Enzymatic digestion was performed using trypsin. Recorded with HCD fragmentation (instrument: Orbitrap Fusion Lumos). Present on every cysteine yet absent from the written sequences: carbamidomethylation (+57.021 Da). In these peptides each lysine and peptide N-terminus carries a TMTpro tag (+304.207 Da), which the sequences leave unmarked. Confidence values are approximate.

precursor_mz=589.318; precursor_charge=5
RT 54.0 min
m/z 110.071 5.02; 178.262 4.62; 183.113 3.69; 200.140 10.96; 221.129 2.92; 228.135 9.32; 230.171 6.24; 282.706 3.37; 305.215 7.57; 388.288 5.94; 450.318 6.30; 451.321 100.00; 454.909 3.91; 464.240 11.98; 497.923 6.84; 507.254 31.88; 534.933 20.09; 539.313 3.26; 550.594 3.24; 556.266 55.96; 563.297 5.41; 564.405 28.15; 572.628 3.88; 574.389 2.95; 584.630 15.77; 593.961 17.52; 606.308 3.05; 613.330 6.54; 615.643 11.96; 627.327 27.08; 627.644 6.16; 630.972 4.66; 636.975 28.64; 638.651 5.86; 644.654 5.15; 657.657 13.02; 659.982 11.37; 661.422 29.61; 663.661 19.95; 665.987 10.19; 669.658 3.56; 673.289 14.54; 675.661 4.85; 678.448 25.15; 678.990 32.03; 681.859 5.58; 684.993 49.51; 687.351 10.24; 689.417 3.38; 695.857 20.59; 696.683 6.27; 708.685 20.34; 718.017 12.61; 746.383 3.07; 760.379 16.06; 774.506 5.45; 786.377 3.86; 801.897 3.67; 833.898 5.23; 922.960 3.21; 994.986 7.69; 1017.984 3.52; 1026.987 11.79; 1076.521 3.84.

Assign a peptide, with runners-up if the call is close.
TREGNDLYHEM(ox)IESGVINLK
Match confidence: 0.99

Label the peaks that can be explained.
110.071 immonium H | 200.140 IN-CO internal | 228.135 IN internal | 282.706 y2 2+ | 305.215 whole tag | 451.321 y1 | 464.240 b9 3+ | 507.254 b10 3+ | 556.266 b11 3+ | 564.405 y2 | 593.961 b12 3+ | 627.327 b8 2+ | 636.975 b13 3+ | 661.422 y3-NH3 | 665.987 b14 3+ | 678.448 y3 | 684.993 b15 3+ | 695.857 b9 2+ | 718.017 b16 3+ | 760.379 b10 2+ | 774.506 y4-NH3 | 833.898 b11 2+ | 1017.984 b15-H2O 2+ | 1026.987 b15 2+ | 1076.521 b16 2+

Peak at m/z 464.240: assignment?
The peak at m/z 464.240 is b9 3+: the first 9 residues (TREGNDLYH), charge 3+.

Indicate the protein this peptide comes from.
ATP synthase F(1) complex catalytic subunit beta, mitochondrial (Atp5f1b, P56480), residues 240 to 259.

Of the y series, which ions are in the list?
y1, y2 and y3.